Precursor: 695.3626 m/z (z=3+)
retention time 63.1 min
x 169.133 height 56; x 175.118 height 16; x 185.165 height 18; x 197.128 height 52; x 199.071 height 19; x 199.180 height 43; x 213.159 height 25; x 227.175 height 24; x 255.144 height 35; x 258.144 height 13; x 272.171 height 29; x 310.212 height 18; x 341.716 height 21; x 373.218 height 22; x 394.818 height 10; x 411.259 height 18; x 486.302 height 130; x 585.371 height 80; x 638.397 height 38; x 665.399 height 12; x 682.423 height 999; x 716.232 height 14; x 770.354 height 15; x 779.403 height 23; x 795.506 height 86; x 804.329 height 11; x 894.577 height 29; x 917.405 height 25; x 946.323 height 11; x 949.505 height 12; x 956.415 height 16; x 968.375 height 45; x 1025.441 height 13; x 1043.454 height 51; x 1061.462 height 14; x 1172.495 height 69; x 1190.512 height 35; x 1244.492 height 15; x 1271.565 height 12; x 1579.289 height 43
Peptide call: LLTESDEEGSEVIPVITPR (0.99)
Elemental formula: C90H150N22O34; Error: -1.2 ppm; Intensity explained: 88%; Bond coverage: 11 of 18; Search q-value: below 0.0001
Peak assignments:
175.118  y1 +R
272.171  y2 +P
373.218  y3 +T
486.302  y4 +I
585.371  y5 +V
682.423  y6 +P
341.716  y6(2+)
795.506  y7 +I
894.577  y8 +V
227.175  b2 +LL
917.405  b8
1061.462  b10 +GS
1190.512  b11 +E
255.144  y2-NH3
665.399  y6-NH3
310.212  b3-H2O
770.354  b7-H2O
956.415  b9-H2O
1043.454  b10-H2O
1172.495  b11-H2O
1271.565  b12-H2O
199.180  a2
169.133  int(PV-CO)
185.165  int(VI-CO)
197.128  int(PV)
213.159  int(VI)
411.259  int(PVIT)

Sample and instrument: Organism of origin: Schistosoma mansoni. The sample: material: esophageal fragment of adult worm; time: adult, 45 days after mouse infection. Proteins were subjected to digestion with trypsin. Instrument = Q Exactive HF.